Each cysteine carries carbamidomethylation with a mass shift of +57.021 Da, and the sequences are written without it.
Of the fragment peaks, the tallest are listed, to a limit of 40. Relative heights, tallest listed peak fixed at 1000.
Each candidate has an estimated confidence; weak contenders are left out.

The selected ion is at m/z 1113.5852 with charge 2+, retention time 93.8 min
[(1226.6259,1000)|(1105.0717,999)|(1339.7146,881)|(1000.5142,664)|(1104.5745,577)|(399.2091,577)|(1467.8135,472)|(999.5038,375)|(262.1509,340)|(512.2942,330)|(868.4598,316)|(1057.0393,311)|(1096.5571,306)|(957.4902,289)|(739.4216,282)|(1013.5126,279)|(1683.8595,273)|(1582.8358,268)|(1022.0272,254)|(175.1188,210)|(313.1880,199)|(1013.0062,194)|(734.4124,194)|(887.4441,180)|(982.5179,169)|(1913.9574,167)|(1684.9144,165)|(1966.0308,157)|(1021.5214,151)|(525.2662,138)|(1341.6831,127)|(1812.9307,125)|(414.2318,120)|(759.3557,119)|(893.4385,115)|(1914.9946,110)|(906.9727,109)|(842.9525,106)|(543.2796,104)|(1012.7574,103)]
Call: IAQTETDKLLNMENLLHSR
Est. probability: 99%
Elemental formula: C94H160N28O32S | Precursor mass error: +3.8 ppm | Backbone bonds with an ion: 16 of 18 | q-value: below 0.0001 | Protein: ClpC (BATR1942_19040, A0ABN3ZFB9) | Measured neutral mass: 2225.156 Da | Order taken from the database: L10-N11, N14-L15
Marked peaks: {"175.12": "y1", "262.15": "y2", "399.21": "y3", "512.29": "y4", "739.42": "y6", "868.46": "y7", "999.50": "y8", "1226.63": "y10", "1339.71": "y11", "1467.81": "y12", "734.41": "y12(2+)", "1582.84": "y13", "1683.86": "y14", "1812.93": "y15", "906.97": "y15(2+)", "1913.96": "y16", "957.49": "y16(2+)", "1021.52": "y17(2+)", "1057.04": "y18(2+)", "313.19": "b3", "414.23": "b4", "543.28": "b5", "759.36": "b7", "887.44": "b8", "1000.51": "b9", "1013.01": "y17-NH3(2+)", "525.27": "b5-H2O", "982.52": "b9-H2O", "1341.68": "b12-NH3", "1104.57": "parent-H2O(2+)", "1105.07": "parent-NH3(2+)", "1013.51": "y17-NH3(2+) iso1", "1022.03": "y17(2+) iso1"}

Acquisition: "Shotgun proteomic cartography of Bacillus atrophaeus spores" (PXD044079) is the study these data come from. Species of origin: Bacillus atrophaeus ATCC 9372. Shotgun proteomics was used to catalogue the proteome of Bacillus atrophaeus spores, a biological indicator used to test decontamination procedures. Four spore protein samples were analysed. Sample details: strain: ATCC 9372; material: spores; extract: SDS-PAGE single band, trypsin digest. Digestion protease: trypsin. The instrument was Q Exactive HF.